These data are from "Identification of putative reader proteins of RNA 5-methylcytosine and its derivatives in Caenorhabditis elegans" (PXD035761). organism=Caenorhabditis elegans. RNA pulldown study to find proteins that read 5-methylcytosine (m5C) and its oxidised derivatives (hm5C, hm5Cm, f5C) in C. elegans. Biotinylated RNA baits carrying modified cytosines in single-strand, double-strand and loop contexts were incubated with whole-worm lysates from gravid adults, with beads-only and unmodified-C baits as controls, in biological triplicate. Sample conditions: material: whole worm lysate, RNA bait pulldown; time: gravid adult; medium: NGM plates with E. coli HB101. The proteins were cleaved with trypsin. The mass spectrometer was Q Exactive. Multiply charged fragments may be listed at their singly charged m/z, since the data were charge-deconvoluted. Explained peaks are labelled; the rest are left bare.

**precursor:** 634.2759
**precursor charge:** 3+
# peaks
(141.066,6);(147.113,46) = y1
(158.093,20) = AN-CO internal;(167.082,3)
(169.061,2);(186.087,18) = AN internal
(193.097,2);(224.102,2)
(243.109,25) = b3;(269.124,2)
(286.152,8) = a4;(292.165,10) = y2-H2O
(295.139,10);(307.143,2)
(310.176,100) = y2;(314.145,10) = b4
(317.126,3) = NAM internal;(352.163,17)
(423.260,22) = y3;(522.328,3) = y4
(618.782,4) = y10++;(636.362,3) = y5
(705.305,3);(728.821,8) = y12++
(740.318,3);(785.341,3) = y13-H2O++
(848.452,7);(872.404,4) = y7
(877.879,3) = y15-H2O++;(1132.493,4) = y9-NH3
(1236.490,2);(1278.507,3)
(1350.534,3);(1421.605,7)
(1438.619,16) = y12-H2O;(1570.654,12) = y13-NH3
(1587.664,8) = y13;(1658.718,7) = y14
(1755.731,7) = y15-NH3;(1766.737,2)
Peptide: GANAMGYSNYPDNVIYK and an aluminium ion in place of three protons (+23.958 Da), position not fixed by the fragments
Probability: 90%